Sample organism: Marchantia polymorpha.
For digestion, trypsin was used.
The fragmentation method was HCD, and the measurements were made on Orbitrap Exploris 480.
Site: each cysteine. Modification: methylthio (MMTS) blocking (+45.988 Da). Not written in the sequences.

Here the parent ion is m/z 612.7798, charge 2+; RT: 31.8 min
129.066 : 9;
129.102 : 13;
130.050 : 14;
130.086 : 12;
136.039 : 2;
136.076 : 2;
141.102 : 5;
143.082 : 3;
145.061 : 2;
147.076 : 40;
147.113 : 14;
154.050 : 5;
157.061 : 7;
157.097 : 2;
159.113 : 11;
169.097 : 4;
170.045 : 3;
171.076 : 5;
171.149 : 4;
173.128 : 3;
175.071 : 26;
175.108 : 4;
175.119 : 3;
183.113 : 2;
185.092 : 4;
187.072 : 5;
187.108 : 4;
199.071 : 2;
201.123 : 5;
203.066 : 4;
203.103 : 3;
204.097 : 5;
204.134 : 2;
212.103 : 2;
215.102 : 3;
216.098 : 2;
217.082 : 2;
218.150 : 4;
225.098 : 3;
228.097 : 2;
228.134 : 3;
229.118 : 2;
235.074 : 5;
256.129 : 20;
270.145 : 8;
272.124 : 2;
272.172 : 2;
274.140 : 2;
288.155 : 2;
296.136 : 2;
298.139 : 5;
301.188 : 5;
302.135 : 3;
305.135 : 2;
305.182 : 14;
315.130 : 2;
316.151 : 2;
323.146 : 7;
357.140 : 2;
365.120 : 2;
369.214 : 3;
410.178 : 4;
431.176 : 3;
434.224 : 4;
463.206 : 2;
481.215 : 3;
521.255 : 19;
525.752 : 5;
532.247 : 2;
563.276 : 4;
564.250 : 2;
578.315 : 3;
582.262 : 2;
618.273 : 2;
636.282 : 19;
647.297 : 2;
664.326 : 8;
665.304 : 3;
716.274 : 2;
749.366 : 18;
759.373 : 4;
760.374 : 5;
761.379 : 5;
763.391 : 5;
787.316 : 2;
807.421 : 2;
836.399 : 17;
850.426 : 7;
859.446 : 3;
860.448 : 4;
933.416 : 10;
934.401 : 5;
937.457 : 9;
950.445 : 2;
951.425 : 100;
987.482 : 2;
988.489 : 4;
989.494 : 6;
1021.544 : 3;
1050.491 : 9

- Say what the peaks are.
  y9 at 951.425 | a2 at 147.076 | b2 at 175.071 | b3-H2O at 256.129 | y6 at 636.282 | y5 at 521.255 | y7 at 749.366 | y8 at 836.399 | y3 at 305.182 | y1 at 147.113 | y1-H2O at 129.102 | y1-NH3 at 130.086 | int SV-CO at 159.113 | y9-H2O at 933.416 | y10 at 1050.491 | b2-H2O at 157.061 | y2-NH3 at 201.123 | y9-NH3 at 934.401 | y10^2 at 525.752 | int N(deam)SL-H2O at 298.139 | int SV-H2O at 169.097 | int SV at 187.108 | y2 at 218.150 | int N(deam)S at 203.066 | y4 at 434.224 | int SVN(deam) at 302.135 | int VN(deam) at 215.102 | int N(deam)SLD at 431.176 | int LD at 229.118 | int SE at 217.082 | b3 at 274.140 | int SE-H2O at 199.071 | y3-NH3 at 288.155 | int N(deam)SL at 316.151 | y6-H2O at 618.273

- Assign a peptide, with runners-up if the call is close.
  SSVN(deam)SLDSESAK
Match probability: 99%

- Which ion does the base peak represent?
  The identity of the m/z 951.425 peak is y9: the last 9 residues (NSLDSESAK), charge 1+.

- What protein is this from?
  Kinesin motor domain-containing protein (AXG93_3242s1210, A0A176WHD9), residues 1227 to 1238 (other genes whose proteins hold it: 1).

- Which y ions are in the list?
  y1, y2, y3, y4, y5, y6, y7, y8, y9 and y10.

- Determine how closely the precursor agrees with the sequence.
  The deviation from the calculated m/z of 612.7831 is -5.5 ppm.